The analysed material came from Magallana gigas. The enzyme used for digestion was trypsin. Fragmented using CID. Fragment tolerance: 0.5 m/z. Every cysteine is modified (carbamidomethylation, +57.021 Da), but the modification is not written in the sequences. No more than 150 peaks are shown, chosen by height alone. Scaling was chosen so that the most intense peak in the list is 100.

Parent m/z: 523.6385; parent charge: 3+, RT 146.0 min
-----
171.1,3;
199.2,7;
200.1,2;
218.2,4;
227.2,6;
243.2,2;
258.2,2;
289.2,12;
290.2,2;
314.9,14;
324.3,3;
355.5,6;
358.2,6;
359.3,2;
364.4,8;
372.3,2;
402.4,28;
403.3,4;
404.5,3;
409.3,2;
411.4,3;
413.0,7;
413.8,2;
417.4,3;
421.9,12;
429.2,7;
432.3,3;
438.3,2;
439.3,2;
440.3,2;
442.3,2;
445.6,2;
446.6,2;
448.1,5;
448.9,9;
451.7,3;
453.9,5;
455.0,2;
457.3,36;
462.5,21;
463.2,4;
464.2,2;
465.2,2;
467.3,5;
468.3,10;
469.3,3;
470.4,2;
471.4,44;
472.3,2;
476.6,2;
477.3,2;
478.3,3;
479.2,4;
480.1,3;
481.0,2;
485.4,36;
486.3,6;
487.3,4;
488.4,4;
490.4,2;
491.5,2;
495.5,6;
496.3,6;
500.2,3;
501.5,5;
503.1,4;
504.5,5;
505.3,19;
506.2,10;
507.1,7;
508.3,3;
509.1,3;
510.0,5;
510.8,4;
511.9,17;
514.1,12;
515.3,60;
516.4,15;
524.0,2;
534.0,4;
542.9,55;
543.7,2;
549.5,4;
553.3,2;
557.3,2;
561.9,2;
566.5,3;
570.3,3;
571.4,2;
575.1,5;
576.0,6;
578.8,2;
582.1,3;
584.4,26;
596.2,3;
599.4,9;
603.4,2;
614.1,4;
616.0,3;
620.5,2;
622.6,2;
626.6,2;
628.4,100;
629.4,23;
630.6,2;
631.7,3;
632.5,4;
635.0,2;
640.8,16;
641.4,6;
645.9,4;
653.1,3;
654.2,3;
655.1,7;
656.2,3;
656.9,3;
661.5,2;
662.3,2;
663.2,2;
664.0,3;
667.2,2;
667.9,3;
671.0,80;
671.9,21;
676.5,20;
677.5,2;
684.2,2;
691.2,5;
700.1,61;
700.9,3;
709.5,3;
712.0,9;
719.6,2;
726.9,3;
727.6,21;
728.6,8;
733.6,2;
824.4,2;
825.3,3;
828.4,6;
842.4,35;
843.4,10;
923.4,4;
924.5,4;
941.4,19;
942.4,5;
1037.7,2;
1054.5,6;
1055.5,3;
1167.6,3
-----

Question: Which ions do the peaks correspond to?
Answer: y2 +AK = 218.2, y3 +A = 289.2, y4 +L = 402.4, y5 +L = 515.3, y6 +L = 628.4, y6++ = 314.9, y7 +V = 727.6, y10++ +NQD = 542.9, y13++ +SNI = 700.1, b2 +GL = 171.1, b4 +SN = 372.3, b5 +I = 485.4, b9 = 941.4, b9++ = 471.4, b10 +L = 1054.5, b11++ +L = 584.4, b12++ +L = 640.8, b13++ +A = 676.5, b14++ +A = 712.0, b5-NH3 = 468.3, b9-H2O++ = 462.5, a5 = 457.3, y8++ or b8++ = 421.9, b6 or y11++ = 599.4, b8 or y8 = 842.4, y4 iso1 = 403.3, b5-NH3 iso1 = 469.3, b5 iso1 = 486.3, y5 iso1 = 516.4, y6 iso1 = 629.4, y7 iso1 = 728.6, b9 iso1 = 942.4, b10 iso1 = 1055.5

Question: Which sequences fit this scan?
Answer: GLSNINQDVLLLAAK, probability 99%

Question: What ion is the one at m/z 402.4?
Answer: m/z 402.4: y4, the last 4 residues (LAAK), charge 1+.

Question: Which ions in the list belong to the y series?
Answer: y2, y3, y4, y5, y6, y7, y10 and y13.